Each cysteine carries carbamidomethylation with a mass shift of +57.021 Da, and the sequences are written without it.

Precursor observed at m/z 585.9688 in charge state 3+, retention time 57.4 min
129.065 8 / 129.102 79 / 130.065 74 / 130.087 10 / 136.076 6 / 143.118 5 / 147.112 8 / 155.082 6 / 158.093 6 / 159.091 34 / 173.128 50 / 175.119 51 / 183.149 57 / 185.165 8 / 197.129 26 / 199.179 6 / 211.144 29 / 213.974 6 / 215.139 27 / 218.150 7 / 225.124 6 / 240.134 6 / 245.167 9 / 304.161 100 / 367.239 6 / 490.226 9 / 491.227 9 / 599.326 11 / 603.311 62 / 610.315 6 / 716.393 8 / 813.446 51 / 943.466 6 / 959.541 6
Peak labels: 175.119 = y1 +R; 304.161 = y2 +E; 490.226 = y4 +AD; 603.311 = y5 +L; 716.393 = y6 +L; 813.446 = y7 +P; 158.093 = y1-NH3; 225.124 = b2-H2O; 610.315 = b5-H2O; 215.139 = a2; 183.149 = int(PL-CO); 211.144 = int(PL); 159.091 = immonium W
Leading candidate: ELEKQWEPLLADER
Assignment confidence: possible
Other contenders: ELEKQWEPILADER, possible
The sequence fits with Ile and with Leu.
Observed mass: 1754.885 Da

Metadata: The sample was sourced from Microbacterium sp. For digestion, trypsin was used. The peptides were measured on Q Exactive HF.